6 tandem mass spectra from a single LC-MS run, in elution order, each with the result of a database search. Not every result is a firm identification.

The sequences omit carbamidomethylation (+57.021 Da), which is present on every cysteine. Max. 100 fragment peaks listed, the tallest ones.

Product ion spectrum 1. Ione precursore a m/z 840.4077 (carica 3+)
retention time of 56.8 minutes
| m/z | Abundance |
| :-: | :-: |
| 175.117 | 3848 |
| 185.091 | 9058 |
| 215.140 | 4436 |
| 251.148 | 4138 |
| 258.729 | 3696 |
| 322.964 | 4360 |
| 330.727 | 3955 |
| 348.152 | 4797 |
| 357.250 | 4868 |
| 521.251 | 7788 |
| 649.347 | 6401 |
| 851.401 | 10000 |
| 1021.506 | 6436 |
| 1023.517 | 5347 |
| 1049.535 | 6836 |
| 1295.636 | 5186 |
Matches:
- SPYPVIHLMSDQQAVSDKGGTMR as its M+2 isotope 0.75
- SPYPVIHLMSDQQ(deam)AVSDKGGTMR as its M+1 isotope 0.05
- SPYPVIHLMSDQ(deam)QAVSDKGGTMR as its M+1 isotope 0.05
Ion assignments (first sequence): 851.401 y(8), 185.091 b(2), 521.251 y(5), 1021.506 y(10), 649.347 y(6), 348.152 b(3), 251.148 internal-IH, 175.117 y(1)

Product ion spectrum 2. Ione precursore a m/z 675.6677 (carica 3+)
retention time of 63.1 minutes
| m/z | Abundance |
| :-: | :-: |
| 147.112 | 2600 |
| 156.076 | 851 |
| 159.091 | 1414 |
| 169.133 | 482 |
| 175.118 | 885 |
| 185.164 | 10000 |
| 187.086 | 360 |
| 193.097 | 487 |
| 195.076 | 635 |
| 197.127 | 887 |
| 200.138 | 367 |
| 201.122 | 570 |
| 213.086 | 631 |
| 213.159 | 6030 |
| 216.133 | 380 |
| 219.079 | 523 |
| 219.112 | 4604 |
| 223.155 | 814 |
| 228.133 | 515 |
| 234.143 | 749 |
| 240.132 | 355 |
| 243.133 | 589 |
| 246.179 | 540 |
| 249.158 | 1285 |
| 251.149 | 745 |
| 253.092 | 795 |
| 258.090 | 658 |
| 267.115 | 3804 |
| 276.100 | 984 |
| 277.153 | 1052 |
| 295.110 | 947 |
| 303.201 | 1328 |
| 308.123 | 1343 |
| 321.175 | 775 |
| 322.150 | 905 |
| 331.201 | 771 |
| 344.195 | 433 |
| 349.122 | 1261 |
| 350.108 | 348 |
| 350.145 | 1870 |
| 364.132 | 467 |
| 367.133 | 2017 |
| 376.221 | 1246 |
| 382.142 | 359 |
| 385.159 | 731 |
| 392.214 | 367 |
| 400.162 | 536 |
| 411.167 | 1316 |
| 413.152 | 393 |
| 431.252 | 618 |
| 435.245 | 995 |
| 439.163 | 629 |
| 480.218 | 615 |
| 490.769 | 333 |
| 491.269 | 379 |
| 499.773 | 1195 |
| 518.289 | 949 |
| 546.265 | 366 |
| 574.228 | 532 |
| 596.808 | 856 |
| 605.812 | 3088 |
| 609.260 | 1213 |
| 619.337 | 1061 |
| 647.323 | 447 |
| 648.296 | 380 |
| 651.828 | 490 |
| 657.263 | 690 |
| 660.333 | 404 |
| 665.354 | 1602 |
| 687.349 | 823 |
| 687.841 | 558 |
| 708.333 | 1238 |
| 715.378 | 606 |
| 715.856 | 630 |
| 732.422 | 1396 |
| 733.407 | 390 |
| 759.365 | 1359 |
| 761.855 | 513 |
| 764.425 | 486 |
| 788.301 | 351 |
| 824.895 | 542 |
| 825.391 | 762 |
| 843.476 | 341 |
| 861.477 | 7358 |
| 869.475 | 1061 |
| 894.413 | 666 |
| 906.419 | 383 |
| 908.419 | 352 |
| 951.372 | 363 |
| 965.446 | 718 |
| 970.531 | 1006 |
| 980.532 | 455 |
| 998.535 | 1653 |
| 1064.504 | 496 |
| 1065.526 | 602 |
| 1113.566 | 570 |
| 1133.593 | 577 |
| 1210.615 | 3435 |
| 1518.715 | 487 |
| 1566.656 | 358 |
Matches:
- VLYMSGYPDHPVFSQGVK as its M+1 isotope 0.99
Bond coverage: 16 of 17 | Residues the ladder does not order: V1-L2
Ion assignments: 185.164 a(2), 861.477 y(8), 213.159 b(2), 267.115 internal-YM-28, 1210.615 y(11), 605.812 y(11)^2+, 147.112 y(1), 350.145 internal-PDH, 998.535 y(9), 665.354 y(6), 759.365 y(14)^2+, 308.123 internal-SGY, 303.201 y(3), 249.158 internal-LY-28, 376.221 b(3), 499.773 y(9)^2+, 277.153 internal-LY, 276.100 internal-MSG, 518.289 y(5), 295.110 internal-YM, 197.127 internal-PV, 596.808 y(11)-18^2+, 687.349 y(12)^2+, 253.092 internal-DH, 825.391 y(15)^2+ isotope, 258.090 internal-MSG-18, 213.086 internal-PD, 715.856 y(13)^2+, 439.163 internal-YMSG, 1113.566 y(10), 824.895 y(15)^2+, 246.179 y(2), 219.079 internal-MS, 764.425 y(7), 169.133 internal-PV-28, 364.132 internal-YMS-18, 980.532 y(9)-18, 344.195 internal-PVF, 906.419 y(16)^2+, 216.133 y(4)^2+, 491.269 y(9)-18^2+ isotope, 546.265 internal-PDHPV, 382.142 internal-YMS, 843.476 y(8)-18, 490.769 y(9)-18^2+

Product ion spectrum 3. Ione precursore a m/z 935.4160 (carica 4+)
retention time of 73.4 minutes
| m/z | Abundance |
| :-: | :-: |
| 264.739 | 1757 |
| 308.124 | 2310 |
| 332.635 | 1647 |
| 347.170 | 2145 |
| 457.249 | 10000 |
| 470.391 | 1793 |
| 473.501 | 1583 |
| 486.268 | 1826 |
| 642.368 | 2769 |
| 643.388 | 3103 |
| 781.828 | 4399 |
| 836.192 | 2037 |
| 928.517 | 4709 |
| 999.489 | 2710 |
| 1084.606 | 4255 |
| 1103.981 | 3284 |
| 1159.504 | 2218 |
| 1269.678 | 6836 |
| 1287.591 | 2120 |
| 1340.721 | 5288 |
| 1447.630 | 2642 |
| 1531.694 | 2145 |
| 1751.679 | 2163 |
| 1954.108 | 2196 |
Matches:
- LVLFCAHGSTSENNPFESALDCGACGGNEGKPNAR as its M+2 isotope 0.40
- LVLFCAHGSTSENN(deam)PFESALDCGACGGNEGKPNAR as its M+1 isotope 0.10
- LVLFCAHGSTSEN(deam)NPFESALDCGACGGNEGKPNAR as its M+1 isotope 0.10
Ion assignments (first sequence): 457.249 y(4), 781.828 y(15)^2+, 1103.981 y(21)^2+, 642.368 y(6), 999.489 y(10), 1447.630 y(14), 1287.591 y(13)

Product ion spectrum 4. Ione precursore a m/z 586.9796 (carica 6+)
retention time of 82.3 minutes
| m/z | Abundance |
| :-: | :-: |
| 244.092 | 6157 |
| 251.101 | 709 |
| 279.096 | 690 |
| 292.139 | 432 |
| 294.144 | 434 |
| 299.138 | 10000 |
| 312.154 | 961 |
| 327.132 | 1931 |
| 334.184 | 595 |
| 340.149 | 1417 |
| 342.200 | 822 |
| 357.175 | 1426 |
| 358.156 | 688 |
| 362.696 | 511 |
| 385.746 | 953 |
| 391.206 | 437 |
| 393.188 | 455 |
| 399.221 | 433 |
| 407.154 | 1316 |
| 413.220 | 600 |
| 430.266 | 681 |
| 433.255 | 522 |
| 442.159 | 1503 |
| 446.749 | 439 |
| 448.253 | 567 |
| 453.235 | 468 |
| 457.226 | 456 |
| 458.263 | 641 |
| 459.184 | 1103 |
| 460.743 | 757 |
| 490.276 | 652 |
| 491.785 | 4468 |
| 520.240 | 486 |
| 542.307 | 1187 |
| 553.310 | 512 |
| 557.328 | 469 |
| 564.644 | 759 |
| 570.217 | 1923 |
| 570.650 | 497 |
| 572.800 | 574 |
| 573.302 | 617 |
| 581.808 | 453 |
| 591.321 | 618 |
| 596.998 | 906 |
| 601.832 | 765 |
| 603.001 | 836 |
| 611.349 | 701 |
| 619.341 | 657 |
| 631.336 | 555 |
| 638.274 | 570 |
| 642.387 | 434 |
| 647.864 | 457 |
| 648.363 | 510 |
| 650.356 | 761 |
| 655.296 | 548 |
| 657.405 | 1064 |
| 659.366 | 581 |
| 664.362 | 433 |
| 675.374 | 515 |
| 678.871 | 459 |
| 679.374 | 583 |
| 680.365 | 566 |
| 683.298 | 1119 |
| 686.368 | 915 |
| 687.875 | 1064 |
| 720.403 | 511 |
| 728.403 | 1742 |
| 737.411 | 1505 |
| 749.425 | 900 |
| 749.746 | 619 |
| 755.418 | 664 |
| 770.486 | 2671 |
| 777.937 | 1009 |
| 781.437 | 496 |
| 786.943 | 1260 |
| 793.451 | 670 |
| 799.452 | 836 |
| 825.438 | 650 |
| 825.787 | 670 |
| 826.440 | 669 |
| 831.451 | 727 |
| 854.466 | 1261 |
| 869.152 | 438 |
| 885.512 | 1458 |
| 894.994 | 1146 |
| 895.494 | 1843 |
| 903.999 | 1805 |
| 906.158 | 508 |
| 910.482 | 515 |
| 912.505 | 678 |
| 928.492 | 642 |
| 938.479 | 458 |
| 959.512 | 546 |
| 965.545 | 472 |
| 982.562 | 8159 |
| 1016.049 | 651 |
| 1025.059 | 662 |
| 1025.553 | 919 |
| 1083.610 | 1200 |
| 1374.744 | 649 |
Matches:
- YYDQIVEIDLSKLEPHVVGPHTPDLARPVSK as its M+1 isotope 0.99
Bond coverage: 20 of 30 | Residues the ladder does not order: V6-E7, D9-L10, S11-K12, L13-E14, P20-H21, A26-R27, P28-K31
Ion assignments: 299.138 a(2), 982.562 y(9), 244.092 internal-DQ, 491.785 y(9)^2+, 770.486 y(7), 327.132 b(2), 570.217 b(4), 895.494 y(17)-18^2+ isotope, 903.999 y(17)^2+, 728.403 y(14)-18^2+, 737.411 y(14)^2+, 442.159 b(3), 885.512 y(8), 357.175 internal-DQI, 407.154 internal-YDQ, 786.943 y(15)^2+, 1083.610 y(10), 542.307 y(10)^2+, 894.994 y(17)-18^2+, 683.298 b(5), 687.875 y(13)^2+, 657.405 y(6), 777.937 y(15)-18^2+, 385.746 y(7)^2+, 1025.553 y(19)^2+ isotope, 603.001 y(17)^3+, 342.200 internal-IVE, 601.832 y(11)-18^2+, 650.356 y(12)-18^2+, 831.451 y(23)^3+, 251.101 internal-YD-28, 279.096 internal-YD, 430.266 y(4), 755.418 y(21)^3+, 1025.059 y(19)^2+, 490.276 internal-PHVVG, 1016.049 y(19)-18^2+, 1374.744 y(13), 334.184 internal-PHV, 679.374 y(13)-18^2+ isotope, 659.366 y(12)^2+, 959.512 y(18)-18^2+, 433.255 internal-PHVV, 553.310 internal-PDLAR, 570.650 y(16)^3+, 520.240 internal-YDQI, 965.545 y(9)-17, 678.871 y(13)-18^2+, 457.226 internal-VEID, 393.188 internal-GPHT, 869.152 y(24)^3+, 391.206 internal-VGPH, 292.139 internal-GPH

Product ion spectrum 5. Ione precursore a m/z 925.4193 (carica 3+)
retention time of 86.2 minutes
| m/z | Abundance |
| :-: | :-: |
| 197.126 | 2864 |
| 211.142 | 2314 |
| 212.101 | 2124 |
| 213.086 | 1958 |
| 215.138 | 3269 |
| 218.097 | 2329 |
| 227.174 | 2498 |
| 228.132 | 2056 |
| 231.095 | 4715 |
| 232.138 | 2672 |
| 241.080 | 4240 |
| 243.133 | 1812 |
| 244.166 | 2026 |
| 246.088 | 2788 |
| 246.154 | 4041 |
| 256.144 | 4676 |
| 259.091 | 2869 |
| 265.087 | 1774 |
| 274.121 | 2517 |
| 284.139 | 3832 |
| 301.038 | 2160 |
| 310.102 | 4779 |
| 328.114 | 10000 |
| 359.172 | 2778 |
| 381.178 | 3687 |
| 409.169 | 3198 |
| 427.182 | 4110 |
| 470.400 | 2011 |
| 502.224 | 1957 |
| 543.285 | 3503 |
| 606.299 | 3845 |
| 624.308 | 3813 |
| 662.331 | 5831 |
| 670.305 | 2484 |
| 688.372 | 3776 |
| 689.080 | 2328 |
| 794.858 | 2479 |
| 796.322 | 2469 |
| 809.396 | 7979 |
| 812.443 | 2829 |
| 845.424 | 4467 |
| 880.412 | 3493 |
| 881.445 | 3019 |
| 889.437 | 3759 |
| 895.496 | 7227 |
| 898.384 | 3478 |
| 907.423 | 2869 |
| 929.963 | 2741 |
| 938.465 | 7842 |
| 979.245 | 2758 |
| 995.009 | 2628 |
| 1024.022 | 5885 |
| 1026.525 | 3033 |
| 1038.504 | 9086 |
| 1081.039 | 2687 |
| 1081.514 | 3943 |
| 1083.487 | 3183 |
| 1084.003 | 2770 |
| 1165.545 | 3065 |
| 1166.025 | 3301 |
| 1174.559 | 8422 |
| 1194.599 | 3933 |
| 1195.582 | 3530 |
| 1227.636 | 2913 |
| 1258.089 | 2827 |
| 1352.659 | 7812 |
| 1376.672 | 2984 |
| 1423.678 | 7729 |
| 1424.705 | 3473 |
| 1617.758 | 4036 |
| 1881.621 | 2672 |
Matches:
- EESVYDTFNAGHAGTGVSAAFGMVEAR as its M+1 isotope 0.85
Bond coverage: 10 of 26 | Residues the ladder does not order: S3-Y5, D6-A10, G11-H12, G14-T15, G16-V17, S18-A20, G22-E25, A26-R27
Ion assignments: 328.114 b(3)-18, 1038.504 y(10), 809.396 y(7), 1352.659 y(14), 1423.678 y(15), 662.331 y(6), 231.095 a(2), 241.080 b(2)-18, 427.182 b(4)-18, 246.154 y(2), 1617.758 y(17), 1194.599 y(12), 1083.487 y(22)^2+, 259.091 b(2), 1258.089 y(25)^2+

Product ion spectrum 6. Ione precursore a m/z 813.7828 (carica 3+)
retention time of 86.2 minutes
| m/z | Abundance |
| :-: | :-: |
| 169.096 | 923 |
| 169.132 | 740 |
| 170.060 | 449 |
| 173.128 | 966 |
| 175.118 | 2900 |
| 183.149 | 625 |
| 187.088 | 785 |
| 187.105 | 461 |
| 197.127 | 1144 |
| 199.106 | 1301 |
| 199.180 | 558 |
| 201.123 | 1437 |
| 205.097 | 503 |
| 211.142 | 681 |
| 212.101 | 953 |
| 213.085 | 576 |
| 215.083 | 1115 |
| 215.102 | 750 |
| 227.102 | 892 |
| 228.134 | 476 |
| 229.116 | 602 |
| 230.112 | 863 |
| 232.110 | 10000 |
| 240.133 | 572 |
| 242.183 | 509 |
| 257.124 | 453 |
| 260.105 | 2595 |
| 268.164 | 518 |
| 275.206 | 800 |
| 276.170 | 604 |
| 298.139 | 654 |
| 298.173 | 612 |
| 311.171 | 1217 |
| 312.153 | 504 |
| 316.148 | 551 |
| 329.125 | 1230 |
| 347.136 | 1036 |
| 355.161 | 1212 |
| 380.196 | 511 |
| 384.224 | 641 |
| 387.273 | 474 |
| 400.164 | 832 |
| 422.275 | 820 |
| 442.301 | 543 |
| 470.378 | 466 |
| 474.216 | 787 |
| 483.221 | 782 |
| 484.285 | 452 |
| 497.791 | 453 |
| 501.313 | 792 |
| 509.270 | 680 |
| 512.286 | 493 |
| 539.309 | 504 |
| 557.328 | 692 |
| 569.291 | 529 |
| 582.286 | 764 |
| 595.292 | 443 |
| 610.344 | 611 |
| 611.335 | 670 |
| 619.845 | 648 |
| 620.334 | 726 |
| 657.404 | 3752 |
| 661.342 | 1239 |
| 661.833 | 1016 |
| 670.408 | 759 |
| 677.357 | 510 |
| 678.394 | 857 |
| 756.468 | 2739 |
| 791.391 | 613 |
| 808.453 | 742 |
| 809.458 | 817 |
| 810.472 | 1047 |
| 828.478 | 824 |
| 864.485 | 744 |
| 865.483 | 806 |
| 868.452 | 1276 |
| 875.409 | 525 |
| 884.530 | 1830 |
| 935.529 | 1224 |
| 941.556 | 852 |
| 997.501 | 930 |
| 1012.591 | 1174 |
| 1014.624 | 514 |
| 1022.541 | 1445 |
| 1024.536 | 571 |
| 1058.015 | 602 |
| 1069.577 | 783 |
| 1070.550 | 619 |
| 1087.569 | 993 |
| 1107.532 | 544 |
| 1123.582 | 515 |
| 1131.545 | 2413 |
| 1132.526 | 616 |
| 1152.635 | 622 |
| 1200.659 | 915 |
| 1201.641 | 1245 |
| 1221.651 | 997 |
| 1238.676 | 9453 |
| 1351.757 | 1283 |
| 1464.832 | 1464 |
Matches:
- CVSALDSLKLIPEQQVGVNIVR as its M+1 isotope 0.99
Bond coverage: 12 of 21 | Residues the ladder does not order: C1-V2, A4-K9, P12-E13, G17-V18, I20-V21
Ion assignments: 232.110 a(2), 1238.676 y(11), 657.404 y(6), 175.118 y(1), 756.468 y(7), 260.105 b(2), 884.530 y(8), 1464.832 y(13), 201.123 internal-SL, 199.106 internal-PE-28, 1351.757 y(12), 329.125 b(3)-18, 355.161 internal-PEQ, 1012.591 y(9), 347.136 b(3), 1221.651 y(11)-17, 1087.569 b(10), 173.128 internal-SL-28, 169.096 internal-VS-18, 1200.659 b(11), 227.102 internal-PE, 400.164 b(4)-18, 501.313 y(4), 1069.577 b(10)-18, 582.286 internal-PEQQV, 211.142 internal-IP, 611.335 y(11)-17^2+, 298.139 internal-LDS-18, 619.845 y(11)^2+, 384.224 internal-QVGV, 183.149 internal-IP-28, 1070.550 b(10)-17, 229.116 internal-LD, 316.148 internal-LDS, 442.301 internal-SLKL, 242.183 internal-LK, 228.134 internal-QV, 387.273 y(3), 187.105 internal-VS, 257.124 internal-QQ, 484.285 y(4)-17

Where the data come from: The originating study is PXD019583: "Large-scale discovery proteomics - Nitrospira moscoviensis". Organism(s): Nitrospira moscoviensis. Sample details: run type: fraction series; strain: M-1; genome: NZ_CP011801.1; material: cells; medium: NOB mineral salts medium with nitrite; setting: membrane bioreactor, steady state; extract: soluble protein fraction, high pH reversed-phase fractionated; fraction: high pH fraction 6. The peptides come from proteins digested with trypsin. Mass spectrometer used: Q Exactive.